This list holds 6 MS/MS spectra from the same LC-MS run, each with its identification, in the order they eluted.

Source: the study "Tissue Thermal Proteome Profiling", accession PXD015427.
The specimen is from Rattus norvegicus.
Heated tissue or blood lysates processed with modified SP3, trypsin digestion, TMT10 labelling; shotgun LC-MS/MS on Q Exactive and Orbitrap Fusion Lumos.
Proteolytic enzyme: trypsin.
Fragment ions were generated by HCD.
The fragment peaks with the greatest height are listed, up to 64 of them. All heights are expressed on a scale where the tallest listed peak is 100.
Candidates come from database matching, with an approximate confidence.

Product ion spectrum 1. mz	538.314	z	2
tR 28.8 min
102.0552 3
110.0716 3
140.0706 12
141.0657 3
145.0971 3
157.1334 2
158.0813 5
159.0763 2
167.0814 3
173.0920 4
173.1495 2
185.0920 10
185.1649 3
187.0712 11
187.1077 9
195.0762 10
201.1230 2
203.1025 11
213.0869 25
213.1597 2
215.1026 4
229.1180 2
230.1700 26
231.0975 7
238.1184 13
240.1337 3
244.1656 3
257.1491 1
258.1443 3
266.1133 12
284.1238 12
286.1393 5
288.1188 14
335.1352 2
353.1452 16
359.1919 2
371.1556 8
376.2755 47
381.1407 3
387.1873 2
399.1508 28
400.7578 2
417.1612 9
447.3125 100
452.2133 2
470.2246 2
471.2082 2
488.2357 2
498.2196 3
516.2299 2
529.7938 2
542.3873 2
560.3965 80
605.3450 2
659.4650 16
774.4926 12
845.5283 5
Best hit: ETADVIAK[TMT6plex]
Estimated probability: 0.99
Explained intensity: 77%
Peak labels: {"447.3125": "y2", "560.3965": "y3", "376.2755": "y1", "399.1508": "b4-H2O", "230.1700": "intact tag", "213.0869": "b2-H2O", "659.4650": "y4", "288.1188": "internal-TAD", "284.1238": "b3-H2O", "774.4926": "y5", "203.1025": "a2", "187.0712": "internal-AD", "417.1612": "b4", "187.1077": "internal-DV-CO", "231.0975": "b2", "845.5283": "y6", "286.1393": "internal-ADV", "215.1026": "internal-DV", "173.0920": "internal-TA", "102.0552": "a1", "498.2196": "b5-H2O", "145.0971": "internal-TA-CO", "185.1649": "internal-VI-CO", "516.2299": "b5", "387.1873": "internal-TADV", "488.2357": "a5", "213.1597": "internal-VI", "159.0763": "internal-AD-CO", "542.3873": "y3-H2O"}

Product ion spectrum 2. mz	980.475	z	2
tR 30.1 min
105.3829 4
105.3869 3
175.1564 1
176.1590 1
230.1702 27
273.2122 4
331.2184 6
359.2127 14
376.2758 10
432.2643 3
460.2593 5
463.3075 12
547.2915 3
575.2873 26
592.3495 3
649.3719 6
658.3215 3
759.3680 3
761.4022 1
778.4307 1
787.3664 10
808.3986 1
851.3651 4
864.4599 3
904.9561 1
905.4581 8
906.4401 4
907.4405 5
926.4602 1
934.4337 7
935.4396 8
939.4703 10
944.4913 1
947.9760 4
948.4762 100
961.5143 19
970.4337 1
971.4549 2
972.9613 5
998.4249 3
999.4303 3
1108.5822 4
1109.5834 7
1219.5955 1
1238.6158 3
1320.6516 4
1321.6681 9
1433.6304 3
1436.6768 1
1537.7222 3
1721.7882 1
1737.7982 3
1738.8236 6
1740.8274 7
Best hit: [TMT6plex]-ETDM[Oxidation]EFPSQGESK[TMT6plex] isolated at M+1
Estimated probability: 0.99
Explained intensity: 76%
Peak labels: {"948.4762": "precursor-CH4SO 2+ 13C", "230.1702": "intact tag", "575.2873": "b3", "961.5143": "y7", "359.2127": "b1", "463.3075": "y2", "787.3664": "b5-CH4SO", "376.2758": "y1", "935.4396": "b6-CH4SO 13C", "934.4337": "b6-CH4SO", "1109.5834": "y8 13C", "331.2184": "a1", "649.3719": "y4", "460.2593": "b2", "1108.5822": "y8", "851.3651": "b5", "947.9760": "precursor-CH4SO 2+", "547.2915": "a3", "999.4303": "b6 13C", "658.3215": "b4-CH4SO", "864.4599": "y6", "432.2643": "a2", "592.3495": "y3", "998.4249": "b6", "971.4549": "precursor-NH3 2+", "970.4337": "a6", "944.4913": "y7-NH3"}

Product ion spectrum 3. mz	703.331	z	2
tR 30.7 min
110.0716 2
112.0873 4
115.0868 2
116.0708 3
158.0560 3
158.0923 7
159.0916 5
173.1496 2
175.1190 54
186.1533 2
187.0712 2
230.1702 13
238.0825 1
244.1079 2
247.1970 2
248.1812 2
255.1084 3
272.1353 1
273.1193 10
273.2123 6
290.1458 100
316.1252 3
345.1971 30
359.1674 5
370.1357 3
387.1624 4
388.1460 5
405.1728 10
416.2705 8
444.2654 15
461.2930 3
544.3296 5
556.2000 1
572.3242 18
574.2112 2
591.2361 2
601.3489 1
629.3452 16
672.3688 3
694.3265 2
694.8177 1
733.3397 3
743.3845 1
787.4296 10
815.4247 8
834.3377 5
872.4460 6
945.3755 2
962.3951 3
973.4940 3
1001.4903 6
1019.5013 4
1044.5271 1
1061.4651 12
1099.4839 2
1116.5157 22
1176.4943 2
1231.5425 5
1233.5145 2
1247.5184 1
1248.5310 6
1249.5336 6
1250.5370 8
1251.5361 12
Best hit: [TMT6plex]-DVQGWGEN[Deamidated]DR
Estimated probability: 0.99
Explained intensity: 81%
Peak labels: {"290.1458": "y2", "175.1190": "y1", "345.1971": "b1", "1116.5157": "b8", "572.3242": "b3", "629.3452": "b4", "444.2654": "b2", "230.1702": "intact tag", "1061.4651": "y9", "273.1193": "y2-NH3", "787.4296": "a5", "405.1728": "y3", "416.2705": "a2", "815.4247": "b5", "158.0923": "y1-NH3", "872.4460": "b6", "1001.4903": "b7", "1231.5425": "b9", "159.0916": "imm W", "544.3296": "a3", "388.1460": "y3-NH3", "834.3377": "y7", "112.0873": "imm R-NH3", "387.1624": "y3-H2O", "962.3951": "y8", "973.4940": "a7", "591.2361": "y5", "187.0712": "internal-GE", "945.3755": "y8-NH3", "574.2112": "y5-NH3", "244.1079": "internal-GW", "694.3265": "precursor-H2O 2+", "1099.4839": "b8-NH3", "272.1353": "y2-H2O", "694.8177": "precursor-NH3 2+", "601.3489": "a4"}

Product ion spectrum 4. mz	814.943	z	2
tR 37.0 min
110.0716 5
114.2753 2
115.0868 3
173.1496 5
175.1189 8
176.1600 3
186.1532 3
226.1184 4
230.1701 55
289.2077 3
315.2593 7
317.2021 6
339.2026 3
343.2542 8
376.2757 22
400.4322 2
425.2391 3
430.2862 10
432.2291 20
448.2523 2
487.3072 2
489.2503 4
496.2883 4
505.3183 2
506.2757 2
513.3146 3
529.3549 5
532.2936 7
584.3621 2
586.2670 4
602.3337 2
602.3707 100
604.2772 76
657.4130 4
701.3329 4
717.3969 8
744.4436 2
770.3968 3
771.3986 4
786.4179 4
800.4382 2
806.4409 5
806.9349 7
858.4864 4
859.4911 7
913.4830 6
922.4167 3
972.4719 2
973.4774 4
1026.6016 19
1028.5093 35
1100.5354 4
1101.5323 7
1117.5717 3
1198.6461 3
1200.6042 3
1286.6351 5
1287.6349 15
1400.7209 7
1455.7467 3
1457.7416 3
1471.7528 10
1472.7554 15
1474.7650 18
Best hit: [TMT6plex]-LSVQSNPC[Carbamidomethyl]PQLR isolated at M+1
Estimated probability: 0.85
Explained intensity: 21%
Peak labels: {"230.1701": "intact tag", "430.2862": "b2", "343.2542": "b1", "175.1189": "y1", "859.4911": "b6 13C", "315.2593": "a1", "529.3549": "b3", "771.3986": "y6 13C", "657.4130": "b4", "496.2883": "y4-NH3", "858.4864": "b6", "770.3968": "y6", "513.3146": "y4", "744.4436": "b5"}

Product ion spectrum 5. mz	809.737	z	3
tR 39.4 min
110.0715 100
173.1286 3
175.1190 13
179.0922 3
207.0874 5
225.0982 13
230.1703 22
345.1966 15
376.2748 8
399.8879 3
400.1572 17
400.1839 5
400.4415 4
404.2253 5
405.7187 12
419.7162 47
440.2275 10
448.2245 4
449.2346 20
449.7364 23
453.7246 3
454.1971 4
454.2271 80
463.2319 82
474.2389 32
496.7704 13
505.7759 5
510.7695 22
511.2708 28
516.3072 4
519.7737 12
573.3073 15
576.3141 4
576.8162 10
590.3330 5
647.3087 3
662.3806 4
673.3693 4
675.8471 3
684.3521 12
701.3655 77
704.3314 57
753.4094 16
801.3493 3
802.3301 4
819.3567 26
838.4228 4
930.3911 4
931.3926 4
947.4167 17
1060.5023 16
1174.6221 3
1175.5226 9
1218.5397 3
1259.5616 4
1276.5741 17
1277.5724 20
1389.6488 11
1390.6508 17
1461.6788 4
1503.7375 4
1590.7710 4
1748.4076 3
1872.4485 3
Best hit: [TMT6plex]-EDVQHSIITDLQN[Deamidated]GNEQTR
Estimated probability: 0.95
Explained intensity: 75%
Peak labels: {"110.0715": "imm H", "463.2319": "b6 2+", "454.2271": "b6-H2O 2+", "701.3655": "b4", "704.3314": "y6", "419.7162": "b5 2+", "474.2389": "b2", "819.3567": "y7", "510.7695": "b7-H2O 2+", "230.1703": "intact tag", "1277.5724": "y11 13C", "1276.5741": "y11", "1390.6508": "y12 13C", "947.4167": "y8", "1060.5023": "y9", "573.3073": "b3", "225.0982": "internal-HS", "175.1190": "y1", "519.7737": "b7 2+", "684.3521": "b10 2+", "1389.6488": "y12", "1175.5226": "y10", "207.0874": "internal-HS-H2O", "404.2253": "y3", "931.3926": "y8-NH3 13C", "673.3693": "a4", "930.3911": "y8-NH3", "802.3301": "y7-NH3", "576.3141": "b8 2+", "838.4228": "b5", "647.3087": "y5", "801.3493": "y7-H2O"}

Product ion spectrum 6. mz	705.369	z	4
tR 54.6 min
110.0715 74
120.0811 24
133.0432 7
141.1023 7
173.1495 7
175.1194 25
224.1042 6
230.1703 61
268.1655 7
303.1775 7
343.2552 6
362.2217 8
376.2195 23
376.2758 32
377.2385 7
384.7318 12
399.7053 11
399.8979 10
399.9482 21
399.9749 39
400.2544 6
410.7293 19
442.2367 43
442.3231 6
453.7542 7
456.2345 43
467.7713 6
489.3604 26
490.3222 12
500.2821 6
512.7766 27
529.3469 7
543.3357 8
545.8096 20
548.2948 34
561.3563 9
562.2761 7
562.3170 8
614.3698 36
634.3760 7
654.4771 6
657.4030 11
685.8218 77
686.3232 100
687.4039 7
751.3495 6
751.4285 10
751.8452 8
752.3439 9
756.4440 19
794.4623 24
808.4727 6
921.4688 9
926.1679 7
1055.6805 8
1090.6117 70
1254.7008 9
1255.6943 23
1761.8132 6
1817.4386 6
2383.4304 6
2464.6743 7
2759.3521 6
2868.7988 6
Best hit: [TMT6plex]-IEAAHC[Carbamidomethyl]LAC[Carbamidomethyl]DMLIPAQHQLLQR isolated at M+1
Estimated probability: 0.99
Explained intensity: 59%
Peak labels: {"686.3232": "b10 2+ 13C", "685.8218": "b10 2+", "110.0715": "imm H", "1090.6117": "y9", "230.1703": "intact tag", "456.2345": "b6 2+", "614.3698": "b4", "548.2948": "b8 2+", "512.7766": "b7 2+", "175.1194": "y1", "794.4623": "y6", "376.2195": "b5 2+", "545.8096": "y9 2+", "657.4030": "y5", "751.4285": "b5", "752.3439": "b11 2+ 13C2", "751.8452": "b11 2+ 13C", "543.3357": "b3", "133.0432": "imm C(cam)", "562.2761": "internal-PAQHQ", "529.3469": "y4", "303.1775": "y2", "343.2552": "b1", "751.3495": "b11 2+"}